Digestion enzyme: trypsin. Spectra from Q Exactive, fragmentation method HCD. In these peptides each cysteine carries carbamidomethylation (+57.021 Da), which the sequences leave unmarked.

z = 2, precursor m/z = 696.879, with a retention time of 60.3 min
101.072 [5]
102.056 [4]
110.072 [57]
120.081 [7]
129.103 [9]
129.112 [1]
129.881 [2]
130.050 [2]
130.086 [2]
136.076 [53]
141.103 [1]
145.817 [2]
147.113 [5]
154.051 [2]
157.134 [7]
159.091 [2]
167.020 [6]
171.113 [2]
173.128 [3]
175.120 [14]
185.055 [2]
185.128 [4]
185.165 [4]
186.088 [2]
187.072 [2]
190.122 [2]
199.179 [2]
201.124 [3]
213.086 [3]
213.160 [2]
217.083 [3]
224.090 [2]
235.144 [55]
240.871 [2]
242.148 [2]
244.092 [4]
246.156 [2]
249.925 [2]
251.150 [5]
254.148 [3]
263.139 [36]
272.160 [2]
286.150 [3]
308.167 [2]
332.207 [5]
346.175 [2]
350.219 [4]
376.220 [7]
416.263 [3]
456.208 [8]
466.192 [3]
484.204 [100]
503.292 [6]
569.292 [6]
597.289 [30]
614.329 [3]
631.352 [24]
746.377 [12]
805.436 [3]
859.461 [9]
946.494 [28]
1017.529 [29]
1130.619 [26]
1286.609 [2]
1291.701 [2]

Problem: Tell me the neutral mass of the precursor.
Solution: (m/z − 1.00728) × 2 = 1391.743 Da.

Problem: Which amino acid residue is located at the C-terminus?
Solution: R (arginine).

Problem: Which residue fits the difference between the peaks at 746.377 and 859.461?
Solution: The difference is 113.084, which corresponds to leucine or isoleucine (L/I), residue mass 113.084.

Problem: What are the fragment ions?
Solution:
175.120 → y1 +R
416.263 → y3 +LQ
503.292 → y4 +S
631.352 → y5 +Q
746.377 → y6 +D
859.461 → y7 +L
946.494 → y8 +S
1017.529 → y9 +A
1130.619 → y10 +L
263.139 → b2 +YV
376.220 → b3 +L
286.150 → y2-NH3
614.329 → y5-NH3
235.144 → a2
157.134 → internal LA-CO
173.128 → internal SL-CO
185.128 → internal LA
185.165 → internal VL-CO
201.124 → internal SL
213.160 → internal VL
242.148 → internal LQ
244.092 → internal DQ
254.148 → internal LAS-H2O
272.160 → internal LAS
101.072 → immonium Q
129.112 → immonium R
136.076 → immonium Y

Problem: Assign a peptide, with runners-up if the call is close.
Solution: YVLASLDQSLQR (very high, 99%)

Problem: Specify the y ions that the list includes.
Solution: y1, y3, y4, y5, y6, y7, y8, y9 and y10.

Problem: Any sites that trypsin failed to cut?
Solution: None present.